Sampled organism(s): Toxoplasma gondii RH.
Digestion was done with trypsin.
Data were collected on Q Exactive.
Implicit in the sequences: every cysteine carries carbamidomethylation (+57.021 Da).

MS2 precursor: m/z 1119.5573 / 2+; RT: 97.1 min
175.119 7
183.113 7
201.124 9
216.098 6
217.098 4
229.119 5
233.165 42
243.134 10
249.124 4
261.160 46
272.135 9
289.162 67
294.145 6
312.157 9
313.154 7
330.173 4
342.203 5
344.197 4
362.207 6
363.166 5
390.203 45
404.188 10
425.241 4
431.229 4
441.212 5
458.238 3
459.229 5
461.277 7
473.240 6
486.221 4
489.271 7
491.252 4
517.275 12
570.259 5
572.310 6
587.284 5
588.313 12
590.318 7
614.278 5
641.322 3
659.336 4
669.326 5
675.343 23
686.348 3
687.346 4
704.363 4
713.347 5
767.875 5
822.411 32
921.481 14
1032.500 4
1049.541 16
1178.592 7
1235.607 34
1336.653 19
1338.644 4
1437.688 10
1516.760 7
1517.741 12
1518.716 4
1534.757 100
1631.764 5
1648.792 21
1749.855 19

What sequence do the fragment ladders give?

The precursor sits at m/z 1119.5573 with charge 2+, so the neutral mass is 2237.100 Da.

Here is the y series, read from the C-terminus and starting from water plus a proton (19.018):
y1 175.119: +156.101 = R
y2 289.162: +114.043 = N
y3 404.188: +115.026 = D
y4 517.275: +113.087 = L/I
y5 588.313: +71.038 = A
y6 675.343: +87.030 = S
y7 822.411: +147.068 = F
y8 921.481: +99.070 = V
y9 1049.541: +128.060 = Q
y10 1178.592: +129.051 = E
y11 1235.607: +57.015 = G
y12 1336.653: +101.046 = T
y13 1437.688: +101.035 = T
y14 1534.757: +97.069 = P
y15 1648.792: +114.035 = N
y16 1749.855: +101.063 = T
Delta mass, final y ion to intact peptide (MH+): 488.25 = a gap, left open

b ladder, read from the N-terminal end, beginning with a proton (1.007):
b2 261.160: +260.153 = maybe F + L/I; order not shown
b3 390.203: +129.043 = E
b4 489.271: +99.068 = V
b5 590.318: +101.047 = T
b6 704.363: +114.045 = N

Combined: [260.153]EVTNPTTGEQVFSALDNR. These steps give only the mass of each gap. Any L could be I.

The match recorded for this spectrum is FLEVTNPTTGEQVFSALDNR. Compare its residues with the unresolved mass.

Gap 260.153 -> FL (260.152)
Calculated mass 2237.096 Da; observed 2237.100 Da.

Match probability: 0.99
Matched peaks: 175.12 (y1) | 183.11 (internal VT-H2O) | 201.12 (internal VT) | 216.10 (internal TN) | 229.12 (internal EV) | 233.17 (a2) | 243.13 (internal LE) | 261.16 (b2) | 272.14 (y2-NH3) | 289.16 (y2) | 313.15 (internal TNP) | 342.20 (internal LEV) | 362.21 (a3) | 390.20 (b3) | 404.19 (y3) | 461.28 (a4) | 486.22 (internal PTTGE) | 489.27 (b4) | 517.28 (y4) | 572.31 (b5-H2O) | 588.31 (y5) | 590.32 (b5) | 614.28 (internal PTTGEQ) | 675.34 (y6) | 686.35 (b6-H2O) | 687.35 (b6-NH3) | 704.36 (b6) | 767.88 (y14++) | 822.41 (y7) | 921.48 (y8) | 1032.50 (y9-NH3) | 1049.54 (y9) | 1178.59 (y10) | 1235.61 (y11) | 1336.65 (y12) | 1437.69 (y13) | 1516.76 (y14-H2O) | 1517.74 (y14-NH3) | 1534.76 (y14) | 1631.76 (y15-NH3) | 1648.79 (y15) | 1749.86 (y16)